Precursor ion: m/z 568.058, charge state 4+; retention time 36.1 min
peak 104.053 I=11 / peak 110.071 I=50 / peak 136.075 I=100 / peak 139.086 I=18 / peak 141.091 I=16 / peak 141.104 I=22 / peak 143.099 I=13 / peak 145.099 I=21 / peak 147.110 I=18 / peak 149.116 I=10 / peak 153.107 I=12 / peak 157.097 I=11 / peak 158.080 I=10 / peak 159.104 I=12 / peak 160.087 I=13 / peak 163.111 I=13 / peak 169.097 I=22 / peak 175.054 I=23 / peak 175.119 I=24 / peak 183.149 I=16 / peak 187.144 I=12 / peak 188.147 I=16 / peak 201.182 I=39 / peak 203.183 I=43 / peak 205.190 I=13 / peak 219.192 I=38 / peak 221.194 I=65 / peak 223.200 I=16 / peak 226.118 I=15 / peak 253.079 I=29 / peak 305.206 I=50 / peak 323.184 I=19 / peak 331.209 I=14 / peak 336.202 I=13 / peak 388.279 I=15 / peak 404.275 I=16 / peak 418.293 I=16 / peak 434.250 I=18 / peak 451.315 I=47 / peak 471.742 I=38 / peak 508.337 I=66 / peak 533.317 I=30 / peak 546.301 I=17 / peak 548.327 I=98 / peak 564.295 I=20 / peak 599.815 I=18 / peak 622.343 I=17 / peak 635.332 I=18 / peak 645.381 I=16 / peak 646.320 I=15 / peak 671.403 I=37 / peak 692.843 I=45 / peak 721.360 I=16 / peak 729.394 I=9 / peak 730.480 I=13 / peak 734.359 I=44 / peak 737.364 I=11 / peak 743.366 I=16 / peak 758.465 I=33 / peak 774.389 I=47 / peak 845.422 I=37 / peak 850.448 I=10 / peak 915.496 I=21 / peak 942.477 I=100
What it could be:
  (+304.21)-LMQTHPDAADTIYGK(+304.21), 99%
Modified residues: an iTRAQ 8-plex tag on the N-terminus and an iTRAQ 8-plex tag on K15 | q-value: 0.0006 | From protein: Spectrin alpha chain (C7M84_018870, A0A3R7LUE4) | Protein positions: 1247-1261 | Species: Penaeus vannamei | Measured neutral mass: 2268.203 Da
Annotation: imm(M) (104.053), imm(H) (110.071), imm(Y) (136.075), y3++ (336.202), b1 (418.293), y1 (451.315), y2 (508.337), b7++ (564.295), b8++ (599.815), b9++ (635.332), y3 (671.403), b10++ (692.843), b11-H2O++ (734.359), b11++ (743.366), b5 (915.496)

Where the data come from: Species of origin: Penaeus vannamei. Sample conditions: material: hepatopancreas; treatment: white spot syndrome virus infection; time: 12 h post infection. The digest was prepared with trypsin. Measurements were performed with Q Exactive HF as the instrument.